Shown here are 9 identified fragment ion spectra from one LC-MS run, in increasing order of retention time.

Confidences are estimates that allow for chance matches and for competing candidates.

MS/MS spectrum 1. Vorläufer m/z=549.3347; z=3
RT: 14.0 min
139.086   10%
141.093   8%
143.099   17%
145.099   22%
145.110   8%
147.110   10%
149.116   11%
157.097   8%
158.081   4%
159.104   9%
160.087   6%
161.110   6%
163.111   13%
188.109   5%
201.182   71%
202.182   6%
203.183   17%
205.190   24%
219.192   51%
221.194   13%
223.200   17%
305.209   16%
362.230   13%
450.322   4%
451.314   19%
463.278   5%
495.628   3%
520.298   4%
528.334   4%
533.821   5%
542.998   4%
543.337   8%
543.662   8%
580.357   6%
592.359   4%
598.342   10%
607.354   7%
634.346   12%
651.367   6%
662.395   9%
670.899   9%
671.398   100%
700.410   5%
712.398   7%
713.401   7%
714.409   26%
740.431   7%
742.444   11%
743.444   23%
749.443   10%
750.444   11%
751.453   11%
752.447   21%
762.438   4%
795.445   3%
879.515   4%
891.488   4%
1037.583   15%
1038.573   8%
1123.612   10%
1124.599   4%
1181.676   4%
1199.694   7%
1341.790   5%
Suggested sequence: [iTRAQ8plex]-GTGNK[iTRAQ8plex]EK[iTRAQ8plex], 90%
Error: -6.3 ppm; Backbone bonds with an ion: 6 of 6; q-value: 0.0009
What each peak is: y(1) (451.314), cleaved tag (305.209), b(1) (362.230), b(4) (634.346), b(6)^2 (598.342), prec-NH3^3 (543.662), y(2) (580.357), b(5)^2 (533.821), b(2) (463.278), y(5)^2 (592.359), b(3) (520.298)

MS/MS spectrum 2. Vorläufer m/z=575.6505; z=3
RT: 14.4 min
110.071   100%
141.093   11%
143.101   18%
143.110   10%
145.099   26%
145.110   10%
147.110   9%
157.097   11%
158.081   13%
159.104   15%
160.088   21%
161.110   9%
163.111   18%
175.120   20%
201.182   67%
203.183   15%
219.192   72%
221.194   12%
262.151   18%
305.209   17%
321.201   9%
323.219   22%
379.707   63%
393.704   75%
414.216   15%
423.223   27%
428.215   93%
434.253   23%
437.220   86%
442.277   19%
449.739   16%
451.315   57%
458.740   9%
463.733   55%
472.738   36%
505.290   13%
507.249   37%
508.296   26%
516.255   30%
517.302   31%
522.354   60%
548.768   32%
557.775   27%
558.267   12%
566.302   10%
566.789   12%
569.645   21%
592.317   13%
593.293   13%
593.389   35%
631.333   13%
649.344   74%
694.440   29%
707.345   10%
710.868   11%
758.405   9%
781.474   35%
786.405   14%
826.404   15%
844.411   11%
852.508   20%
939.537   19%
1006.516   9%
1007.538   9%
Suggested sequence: [iTRAQ8plex]-EASGHSASTAAK[iTRAQ8plex], 99%
Error: -1.0 ppm; Backbone bonds with an ion: 11 of 11; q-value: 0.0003; From protein: Smoothelin domain-containing protein (C7M84_000069, A0A3R7PSG3)
What each peak is: immonium H (110.071), b(6)-H2O^2 (428.215), b(6)^2 (437.220), b(5)^2 (393.704), b(4) (649.344), y(2) (522.354), y(1) (451.315), b(7)-H2O^2 (463.733), b(8)-H2O^2 (507.249), b(7)^2 (472.738), y(5) (781.474), y(3) (593.389), b(8)^2 (516.255), y(4) (694.440), b(9)-H2O^2 (557.775), b(1) (434.253), prec-H2O^3 (569.645), y(6) (852.508), y(7) (939.537), cleaved tag (305.209), b(5) (786.405), b(2) (505.290), b(3) (592.317), b(10)-H2O^2 (593.293), b(4)-H2O (631.333), a(5) (758.405)

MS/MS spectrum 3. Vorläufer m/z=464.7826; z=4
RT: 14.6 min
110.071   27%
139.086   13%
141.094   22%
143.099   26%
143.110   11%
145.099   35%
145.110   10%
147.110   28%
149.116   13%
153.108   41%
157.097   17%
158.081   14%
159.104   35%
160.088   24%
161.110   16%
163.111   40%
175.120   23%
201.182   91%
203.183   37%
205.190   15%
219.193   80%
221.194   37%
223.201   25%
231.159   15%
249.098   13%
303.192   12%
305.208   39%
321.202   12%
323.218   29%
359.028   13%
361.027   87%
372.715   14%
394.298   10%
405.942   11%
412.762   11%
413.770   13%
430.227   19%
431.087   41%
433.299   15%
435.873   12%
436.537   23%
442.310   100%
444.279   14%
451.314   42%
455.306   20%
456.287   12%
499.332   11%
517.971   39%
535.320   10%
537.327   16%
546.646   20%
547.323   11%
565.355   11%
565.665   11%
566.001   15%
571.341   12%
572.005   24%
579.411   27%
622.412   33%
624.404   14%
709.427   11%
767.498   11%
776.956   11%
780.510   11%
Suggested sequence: [iTRAQ8plex]-RPADDK[iTRAQ8plex]GGK[iTRAQ8plex], 90%
Error: -1.7 ppm; Backbone bonds with an ion: 5 of 8; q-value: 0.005; From protein: Large ribosomal subunit protein eL22 (C7M84_019519, A0A3R7NER9)
What each peak is: y(1) (451.314), cleaved tag (305.208), b(5)^2 (430.227), b(1)^2 (231.159), b(4)^2 (372.715), y(3) (565.355), y(4)^2 (499.332)

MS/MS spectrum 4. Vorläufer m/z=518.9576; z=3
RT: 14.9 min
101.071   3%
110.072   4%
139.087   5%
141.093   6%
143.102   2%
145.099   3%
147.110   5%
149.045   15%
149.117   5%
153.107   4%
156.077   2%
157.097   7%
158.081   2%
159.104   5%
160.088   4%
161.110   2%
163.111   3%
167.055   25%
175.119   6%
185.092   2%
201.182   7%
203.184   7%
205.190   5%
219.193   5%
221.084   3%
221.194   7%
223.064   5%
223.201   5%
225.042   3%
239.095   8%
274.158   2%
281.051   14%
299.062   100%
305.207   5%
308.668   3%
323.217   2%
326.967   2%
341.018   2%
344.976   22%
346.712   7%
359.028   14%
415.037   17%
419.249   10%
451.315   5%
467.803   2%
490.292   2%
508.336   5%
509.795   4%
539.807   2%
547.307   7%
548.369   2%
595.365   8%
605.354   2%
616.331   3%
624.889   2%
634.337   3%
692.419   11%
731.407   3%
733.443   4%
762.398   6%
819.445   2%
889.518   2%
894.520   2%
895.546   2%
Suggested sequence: [iTRAQ8plex]-NQSQTPSGK[iTRAQ8plex], 90%
Error: -7.3 ppm; Backbone bonds with an ion: 8 of 8; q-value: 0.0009; From protein: Uncharacterized protein (C7M84_008171, A0A3R7MZJ7)
What each peak is: y(4) (692.419), b(1) (419.249), y(3) (595.365), y(4)^2 (346.712), b(2) (547.307), b(4) (762.398), y(1) (451.315), y(2) (508.336), cleaved tag (305.207), b(3) (634.337), immonium Q (101.071), b(3)-H2O (616.331)

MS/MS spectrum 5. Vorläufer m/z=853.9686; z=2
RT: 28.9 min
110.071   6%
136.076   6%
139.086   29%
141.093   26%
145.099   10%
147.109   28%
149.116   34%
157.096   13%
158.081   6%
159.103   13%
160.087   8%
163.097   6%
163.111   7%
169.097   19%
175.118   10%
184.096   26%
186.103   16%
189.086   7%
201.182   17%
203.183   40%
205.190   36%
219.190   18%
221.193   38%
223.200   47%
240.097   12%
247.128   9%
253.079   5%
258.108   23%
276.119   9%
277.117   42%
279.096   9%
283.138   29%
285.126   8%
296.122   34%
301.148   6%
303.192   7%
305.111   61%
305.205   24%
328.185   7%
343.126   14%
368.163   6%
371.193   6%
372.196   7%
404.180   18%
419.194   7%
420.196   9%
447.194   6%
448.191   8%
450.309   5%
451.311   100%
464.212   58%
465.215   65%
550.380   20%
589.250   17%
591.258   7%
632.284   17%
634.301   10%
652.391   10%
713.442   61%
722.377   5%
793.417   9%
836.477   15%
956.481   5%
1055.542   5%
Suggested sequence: [iTRAQ8plex]-TANMAYVSNK[iTRAQ8plex], 90%
Error: -3.3 ppm; Backbone bonds with an ion: 5 of 9; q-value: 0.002
What each peak is: y(1) (451.311), y(3) (652.391), b(5) (793.417), immonium Y (136.076), b(7) (1055.542), b(4) (722.377), b(6) (956.481)

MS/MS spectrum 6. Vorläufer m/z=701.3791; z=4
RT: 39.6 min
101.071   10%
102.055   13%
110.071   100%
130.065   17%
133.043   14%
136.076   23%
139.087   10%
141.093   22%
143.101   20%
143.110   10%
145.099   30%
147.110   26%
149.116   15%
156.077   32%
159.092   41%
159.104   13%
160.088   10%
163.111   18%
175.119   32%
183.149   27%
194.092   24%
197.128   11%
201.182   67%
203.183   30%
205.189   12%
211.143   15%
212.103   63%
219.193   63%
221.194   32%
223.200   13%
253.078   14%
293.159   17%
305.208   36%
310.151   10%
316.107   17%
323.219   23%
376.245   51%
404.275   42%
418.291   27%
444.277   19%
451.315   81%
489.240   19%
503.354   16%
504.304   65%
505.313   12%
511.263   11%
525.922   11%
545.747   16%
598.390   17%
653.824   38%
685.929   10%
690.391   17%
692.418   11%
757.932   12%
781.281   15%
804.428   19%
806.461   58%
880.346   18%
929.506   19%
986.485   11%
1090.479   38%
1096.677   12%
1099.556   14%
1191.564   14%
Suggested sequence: [iTRAQ8plex]-AQWNTDGNPLYRPATNTFK[iTRAQ8plex], 90%
Error: +5.8 ppm; Backbone bonds with an ion: 8 of 18; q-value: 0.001
What each peak is: y(1) (451.315), b(2) (504.304), y(11)^2 (806.461), b(1) (376.245), immonium W (159.092), immonium Y (136.076), b(4) (804.428), b(3) (690.391), y(2) (598.390), b(8) (1191.564), y(10)^2 (757.932), b(15)-H2O^2 (986.485), immonium Q (101.071)

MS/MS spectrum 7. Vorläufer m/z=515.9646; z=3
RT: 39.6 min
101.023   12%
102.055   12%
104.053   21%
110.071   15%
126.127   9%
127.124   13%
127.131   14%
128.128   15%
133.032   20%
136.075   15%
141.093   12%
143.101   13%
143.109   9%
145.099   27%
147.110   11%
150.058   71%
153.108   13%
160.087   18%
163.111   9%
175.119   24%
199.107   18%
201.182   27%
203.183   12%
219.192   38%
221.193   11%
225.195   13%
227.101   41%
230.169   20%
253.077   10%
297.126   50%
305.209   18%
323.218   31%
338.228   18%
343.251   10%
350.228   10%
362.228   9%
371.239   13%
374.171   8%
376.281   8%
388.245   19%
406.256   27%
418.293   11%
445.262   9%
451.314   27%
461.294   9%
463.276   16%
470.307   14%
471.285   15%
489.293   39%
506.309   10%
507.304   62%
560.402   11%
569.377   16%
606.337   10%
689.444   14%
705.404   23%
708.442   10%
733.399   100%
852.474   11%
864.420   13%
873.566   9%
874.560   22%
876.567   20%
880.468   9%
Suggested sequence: [iTRAQ8plex]-SVDEELVVPVR, 90%
Error: +0.2 ppm; Backbone bonds with an ion: 7 of 10; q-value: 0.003; From protein: Putative cysteine proteinase (C7M84_013855, A0A3R7QHX6)
What each peak is: y(7)^2 (406.256), y(1) (175.119), y(5) (569.377), y(4) (470.307), b(5) (864.420), y(3) (371.239), immonium E (102.055), b(3) (606.337)

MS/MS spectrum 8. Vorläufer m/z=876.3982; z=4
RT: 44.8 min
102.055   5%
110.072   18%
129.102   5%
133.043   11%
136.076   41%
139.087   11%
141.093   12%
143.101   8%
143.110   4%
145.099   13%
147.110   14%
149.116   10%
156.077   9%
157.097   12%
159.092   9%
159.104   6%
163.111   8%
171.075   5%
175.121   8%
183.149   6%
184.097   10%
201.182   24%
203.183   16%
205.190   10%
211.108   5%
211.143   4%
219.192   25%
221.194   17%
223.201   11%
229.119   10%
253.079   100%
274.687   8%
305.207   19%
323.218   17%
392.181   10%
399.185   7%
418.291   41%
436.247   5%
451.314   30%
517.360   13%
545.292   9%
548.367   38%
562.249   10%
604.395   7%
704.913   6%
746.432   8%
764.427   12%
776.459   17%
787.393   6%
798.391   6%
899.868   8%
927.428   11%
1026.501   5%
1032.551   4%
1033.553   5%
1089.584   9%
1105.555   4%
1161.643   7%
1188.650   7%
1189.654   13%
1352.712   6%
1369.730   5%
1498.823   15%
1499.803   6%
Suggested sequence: [iTRAQ8plex]-LSVC[Carbamidomethyl]PDENTC[Carbamidomethyl]C[Carbamidomethyl]DIGGGFYGC[Carbamidomethyl]C[Carbamidomethyl]PMPK[iTRAQ8plex], 90%
Error: +6.3 ppm; Backbone bonds with an ion: 7 of 24; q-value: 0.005; From protein: Putative granulins-like isoform X3 (C7M84_005208, A0A3R7P5Q2)
What each peak is: b(1) (418.291), immonium Y (136.076), y(2) (548.367), y(1) (451.314), y(4) (776.459), b(4) (764.427), immonium C(cam) (133.043), y(2)^2 (274.687), b(3) (604.395), immonium E (102.055), b(7) (1105.555)

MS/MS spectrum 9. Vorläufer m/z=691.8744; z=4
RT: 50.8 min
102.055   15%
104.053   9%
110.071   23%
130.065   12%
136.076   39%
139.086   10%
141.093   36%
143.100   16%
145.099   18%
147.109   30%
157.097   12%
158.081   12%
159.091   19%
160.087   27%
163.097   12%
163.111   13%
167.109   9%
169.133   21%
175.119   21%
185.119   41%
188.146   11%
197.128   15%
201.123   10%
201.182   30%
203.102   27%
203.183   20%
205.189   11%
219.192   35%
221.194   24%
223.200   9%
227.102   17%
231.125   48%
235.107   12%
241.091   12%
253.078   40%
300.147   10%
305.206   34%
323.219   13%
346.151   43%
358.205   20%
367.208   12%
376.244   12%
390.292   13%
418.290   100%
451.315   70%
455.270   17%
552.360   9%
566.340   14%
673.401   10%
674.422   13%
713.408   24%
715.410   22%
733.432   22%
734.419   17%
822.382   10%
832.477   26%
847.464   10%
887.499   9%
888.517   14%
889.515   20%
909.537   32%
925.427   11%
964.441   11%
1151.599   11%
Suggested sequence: [iTRAQ8plex]-GLGNSVPELGVAENDVPVFDK[iTRAQ8plex], 90%
Error: -7.9 ppm; Backbone bonds with an ion: 5 of 20; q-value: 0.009; From protein: Isochorismatase domain-containing protein 1 (C7M84_021126, A0A423SAB7)
What each peak is: y(1) (451.315), y(5) (909.537), b(6) (832.477), y(3) (713.408), y(5)^2 (455.270), immonium E (102.055), y(2) (566.340)

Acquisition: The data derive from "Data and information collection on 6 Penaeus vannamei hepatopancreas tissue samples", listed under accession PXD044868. The sample was obtained from Penaeus vannamei. Recorded for this sample: material: hepatopancreas; treatment: white spot syndrome virus infection; time: 12 h post infection. Enzyme used for proteolysis: trypsin. The data come from Q Exactive HF.